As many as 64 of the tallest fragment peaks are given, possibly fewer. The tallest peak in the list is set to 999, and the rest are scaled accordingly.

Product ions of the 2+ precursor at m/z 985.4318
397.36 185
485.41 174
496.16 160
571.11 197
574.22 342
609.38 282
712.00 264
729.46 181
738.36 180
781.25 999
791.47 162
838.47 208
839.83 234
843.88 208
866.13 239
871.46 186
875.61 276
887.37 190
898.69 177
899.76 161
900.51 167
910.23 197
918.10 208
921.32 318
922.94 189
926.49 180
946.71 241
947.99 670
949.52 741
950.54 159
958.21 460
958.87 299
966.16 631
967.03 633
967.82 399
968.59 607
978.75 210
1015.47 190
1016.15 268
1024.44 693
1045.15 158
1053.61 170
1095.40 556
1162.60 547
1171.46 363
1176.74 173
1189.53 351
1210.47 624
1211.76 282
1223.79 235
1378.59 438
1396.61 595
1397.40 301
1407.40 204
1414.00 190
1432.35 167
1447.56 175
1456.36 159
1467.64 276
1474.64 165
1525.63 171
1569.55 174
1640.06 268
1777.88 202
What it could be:
1. AGGSETAGEDAGWGDLFSSR: confident, 99%
Modifications: none; Formula: C82H120N24O33; Monoisotopic mass: 1968.8450 Da; Mass error: +2.1 ppm; Protein: Major facilitator superfamily (MFS) profile domain-containing protein (KP509_06G082500, A0A8T2UMV9); Protein positions: 319-338; Species: Ceratopteris richardii; Precursor neutral mass: 1968.849 Da; Order taken from the database: A1-G2, G3-T6, G8-E9, G12-W13, G14-D15, F17-R20
Peak labels: 781.25 -> y7, 1024.44 -> y9, 1210.47 -> y11, 1396.61 -> y13, 1095.40 -> y10, 1171.46 -> b13-H2O, 1189.53 -> b13, 574.22 -> b7, 921.32 -> y18^2, 609.38 -> y5, 1467.64 -> y14, 1474.64 -> b16, 496.16 -> y4

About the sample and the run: The biological source of the sample is Ceratopteris richardii. Experimental condition: run type: fraction series; material: frond extract; extract: native extract, size exclusion chromatography. The digesting enzyme was trypsin. Instrument used: Orbitrap Fusion. Fragment m/z values are accurate only to about 0.5.